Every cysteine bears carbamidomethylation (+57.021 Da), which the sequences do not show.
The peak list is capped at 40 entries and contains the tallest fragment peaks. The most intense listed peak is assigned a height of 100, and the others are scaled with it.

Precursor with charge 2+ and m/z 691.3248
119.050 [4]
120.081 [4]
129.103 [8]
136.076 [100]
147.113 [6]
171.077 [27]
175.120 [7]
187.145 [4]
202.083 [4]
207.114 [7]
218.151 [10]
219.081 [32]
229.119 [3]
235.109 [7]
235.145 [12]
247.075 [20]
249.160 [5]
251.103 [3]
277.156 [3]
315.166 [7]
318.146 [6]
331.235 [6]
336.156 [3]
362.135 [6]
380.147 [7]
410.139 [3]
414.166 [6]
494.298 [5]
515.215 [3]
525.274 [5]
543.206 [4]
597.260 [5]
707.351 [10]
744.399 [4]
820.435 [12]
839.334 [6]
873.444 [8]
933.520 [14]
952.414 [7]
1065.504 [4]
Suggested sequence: DMYVESYYIAK (99%)
Elemental formula: C64H92N12O20S; Calculated monoisotopic mass: 1380.6272 Da; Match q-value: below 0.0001; Source protein: D-ribose pyranase (rbsD, A0AAE6IWC7); Order not fixed by the main ion series: D1-M2, S6-Y7
Assignments: Imm-Y at 136.076; a2 at 219.081; b2 at 247.075; y2 at 218.151; y7 at 873.444; y1-H2O at 129.103; internal-ESY at 380.147; y3 at 331.235; y1 at 147.113; internal-SYY at 414.166; internal-ESY-H2O at 362.135; y4 at 494.298; internal-YI-CO at 249.160; y6 at 744.399; internal-ESYY at 543.206; b3 at 410.139; internal-VE at 229.119; internal-SY at 251.103; internal-YI at 277.156
Likely interfering peptide: NSLLICCSAWR (2+), giving y1 at 175.120; b2 at 202.083; b3 at 315.166; y6 at 839.334; y7 at 952.414; y8 at 1065.504

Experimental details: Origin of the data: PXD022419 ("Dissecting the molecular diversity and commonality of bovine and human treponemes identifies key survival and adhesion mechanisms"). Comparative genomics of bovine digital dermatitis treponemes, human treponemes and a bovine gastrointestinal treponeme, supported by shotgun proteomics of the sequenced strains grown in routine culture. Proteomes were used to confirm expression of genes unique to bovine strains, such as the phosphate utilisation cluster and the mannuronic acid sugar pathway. Enzyme: trypsin. The instrument was Q Exactive.